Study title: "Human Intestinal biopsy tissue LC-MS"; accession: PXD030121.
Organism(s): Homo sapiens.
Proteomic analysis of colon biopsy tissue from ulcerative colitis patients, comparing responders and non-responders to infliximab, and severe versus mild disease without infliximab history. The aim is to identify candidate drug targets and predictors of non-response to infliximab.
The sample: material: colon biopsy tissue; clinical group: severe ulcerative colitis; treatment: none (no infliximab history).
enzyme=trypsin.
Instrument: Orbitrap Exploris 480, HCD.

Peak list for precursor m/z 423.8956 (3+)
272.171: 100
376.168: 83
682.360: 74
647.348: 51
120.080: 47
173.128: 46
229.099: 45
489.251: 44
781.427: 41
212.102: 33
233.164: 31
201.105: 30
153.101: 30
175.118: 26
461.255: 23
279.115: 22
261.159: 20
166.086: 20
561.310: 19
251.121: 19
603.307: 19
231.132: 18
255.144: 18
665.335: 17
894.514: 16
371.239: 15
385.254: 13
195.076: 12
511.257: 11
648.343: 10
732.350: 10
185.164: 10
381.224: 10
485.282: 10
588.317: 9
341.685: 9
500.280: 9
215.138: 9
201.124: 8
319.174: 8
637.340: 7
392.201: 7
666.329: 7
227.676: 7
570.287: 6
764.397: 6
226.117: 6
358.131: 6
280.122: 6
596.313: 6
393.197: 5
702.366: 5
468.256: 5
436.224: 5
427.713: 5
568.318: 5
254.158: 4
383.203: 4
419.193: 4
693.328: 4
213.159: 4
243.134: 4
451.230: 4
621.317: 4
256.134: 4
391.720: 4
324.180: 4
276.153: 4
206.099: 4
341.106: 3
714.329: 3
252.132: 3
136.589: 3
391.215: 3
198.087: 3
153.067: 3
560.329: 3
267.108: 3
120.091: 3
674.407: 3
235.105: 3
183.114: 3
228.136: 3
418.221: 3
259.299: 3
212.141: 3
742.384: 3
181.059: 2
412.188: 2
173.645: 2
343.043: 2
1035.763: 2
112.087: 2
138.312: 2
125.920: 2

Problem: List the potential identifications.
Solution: PMFIVNT(-h2o)NVPR (confidence 90%)

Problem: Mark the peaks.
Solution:
112.087 R-NH3 immonium
120.080 F immonium
136.589 y2^2
175.118 y1
185.164 int(IV-CO)
198.087 int(NT(-h2o))
201.105 a2
213.159 int(IV)
229.099 b2
233.164 int(FI-CO)
251.121 int(MF-CO)
254.158 y2-H2O
255.144 y2-NH3
261.159 int(FI)
272.171 y2
276.153 y5-NH3^2
279.115 int(MF)
341.685 y6^2
371.239 y3
376.168 b3
391.215 y7^2
392.201 int(MFI)
418.221 parent-NH3^3
461.255 a4
468.256 y4-NH3
485.282 y4
489.251 b4
560.329 a5
568.318 y5
588.317 b5
665.335 y6-NH3
682.360 y6
702.366 b6
764.397 y7-NH3
781.427 y7
894.514 y8

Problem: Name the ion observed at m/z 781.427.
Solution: At m/z 781.427: y7, corresponding to the last 7 residues (VNTNVPR), charge 1+.